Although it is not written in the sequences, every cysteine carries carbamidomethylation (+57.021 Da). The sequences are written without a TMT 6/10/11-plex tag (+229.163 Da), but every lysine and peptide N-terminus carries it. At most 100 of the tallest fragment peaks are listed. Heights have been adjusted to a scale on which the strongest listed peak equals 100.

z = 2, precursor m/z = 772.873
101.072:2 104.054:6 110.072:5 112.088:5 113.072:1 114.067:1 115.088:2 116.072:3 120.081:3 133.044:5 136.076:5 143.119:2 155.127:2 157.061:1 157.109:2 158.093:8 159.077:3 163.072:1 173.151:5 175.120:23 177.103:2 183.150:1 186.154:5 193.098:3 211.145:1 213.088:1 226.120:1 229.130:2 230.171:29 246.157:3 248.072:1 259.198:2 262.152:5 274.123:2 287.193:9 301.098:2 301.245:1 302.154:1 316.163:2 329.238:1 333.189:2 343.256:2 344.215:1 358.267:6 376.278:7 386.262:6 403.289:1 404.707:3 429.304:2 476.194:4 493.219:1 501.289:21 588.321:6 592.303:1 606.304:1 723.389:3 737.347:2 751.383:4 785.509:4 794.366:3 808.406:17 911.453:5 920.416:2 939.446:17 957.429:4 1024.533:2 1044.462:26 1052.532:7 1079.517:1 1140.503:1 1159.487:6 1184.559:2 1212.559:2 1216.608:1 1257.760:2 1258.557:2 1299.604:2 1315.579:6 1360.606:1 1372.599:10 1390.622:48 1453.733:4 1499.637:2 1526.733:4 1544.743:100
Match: GVDSYGMLCSAR
Match confidence: 99%
Mods: only the fixed ones; Calculated monoisotopic mass: 1543.7326 Da; Share of listed intensity explained: 68%; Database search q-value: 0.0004; Source protein: Phenylalanine--tRNA ligase beta subunit (pheT, Q0KBY8); Location: 119-130; Precursor neutral mass: 1543.731 Da; Residues whose order the peaks leave open: none
Fragment assignments:
104.054  immonium M
112.088  immonium R-NH3
133.044  immonium C(cam)
136.076  immonium Y
157.109  y1-H2O
158.093  y1-NH3
175.120  y1
229.130  y2-NH3
230.171  whole tag
246.157  y2
259.198  a1
287.193  b1
302.154  internal-GML
316.163  y3-NH3
333.189  y3
358.267  a2
386.262  b2
476.194  y4-NH3
493.219  y4
501.289  b3
588.321  b4
606.304  y5
723.389  a5
737.347  y6
751.383  b5
794.366  y7
808.406  b6
911.453  a7
939.446  b7
957.429  y8
1024.533  a8
1044.462  y9
1052.532  b8
1159.487  y10
1212.559  b9
1258.557  y11
1299.604  b10
1544.743  p

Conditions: In terms of species, the sample is from Cupriavidus necator H16. Proteins were cut into peptides with trypsin. Instrument | Q Exactive. These are deconvoluted peaks, so an ion of higher charge, the precursor included, can appear at its 1+ m/z.